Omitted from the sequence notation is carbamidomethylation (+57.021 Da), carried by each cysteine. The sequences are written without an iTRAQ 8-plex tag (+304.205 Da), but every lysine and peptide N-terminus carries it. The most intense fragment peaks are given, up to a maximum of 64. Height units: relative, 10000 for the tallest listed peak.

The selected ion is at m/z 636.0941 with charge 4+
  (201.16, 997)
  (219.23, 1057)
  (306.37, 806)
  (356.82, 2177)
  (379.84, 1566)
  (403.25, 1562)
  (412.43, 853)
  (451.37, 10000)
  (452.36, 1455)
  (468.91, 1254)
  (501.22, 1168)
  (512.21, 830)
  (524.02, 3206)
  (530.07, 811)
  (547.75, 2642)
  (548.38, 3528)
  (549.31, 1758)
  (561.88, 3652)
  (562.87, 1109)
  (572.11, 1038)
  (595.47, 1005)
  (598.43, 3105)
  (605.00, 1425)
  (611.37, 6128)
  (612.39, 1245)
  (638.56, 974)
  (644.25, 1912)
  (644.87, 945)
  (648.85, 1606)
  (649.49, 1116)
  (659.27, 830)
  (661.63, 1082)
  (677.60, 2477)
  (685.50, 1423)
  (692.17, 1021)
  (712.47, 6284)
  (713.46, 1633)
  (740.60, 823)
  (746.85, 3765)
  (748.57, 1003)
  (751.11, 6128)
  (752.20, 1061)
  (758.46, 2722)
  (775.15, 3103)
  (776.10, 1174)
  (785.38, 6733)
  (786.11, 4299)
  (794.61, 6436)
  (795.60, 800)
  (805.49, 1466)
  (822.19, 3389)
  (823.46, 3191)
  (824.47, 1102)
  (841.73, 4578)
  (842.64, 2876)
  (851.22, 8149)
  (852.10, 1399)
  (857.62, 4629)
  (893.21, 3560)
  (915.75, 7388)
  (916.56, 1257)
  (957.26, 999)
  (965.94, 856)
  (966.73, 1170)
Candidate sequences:
#1 EDIKSDGFSIETCK (very high)
Molecular formula: C89[13C]21H181N26[15N]3O36S | Error: -3.4 ppm | Matched intensity: 44% | Bond coverage: 7 of 13 | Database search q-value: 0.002 | Protein: Calpain-2 catalytic subunit (Capn2, Q07009) | Location: 565-578 | Measured neutral mass: 2540.347 Da | Stretches of unproven order: E1-G7
Labelled peaks: 306.37 y2++, 356.82 y3++, 451.37 y1, 452.36 y1 isotope, 611.37 y2, 612.39 y2 isotope, 677.60 b7++, 712.47 y3, 713.46 y3 isotope, 751.11 b8++, 794.61 b9++, 841.73 y4, 842.64 y4 isotope, 851.22 b10++, 915.75 b11++, 957.26 b12-H2O++, 965.94 b12++

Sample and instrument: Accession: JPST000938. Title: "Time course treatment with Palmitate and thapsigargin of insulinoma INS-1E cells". The biological source of the sample is Rattus rattus. Sample conditions: material: INS-1E insulinoma cells; strain: INS-1E. For digestion, trypsin was used. How were the spectra acquired? On LTQ Orbitrap Velos, using CID. Fragment m/z values are accurate only to about 0.5.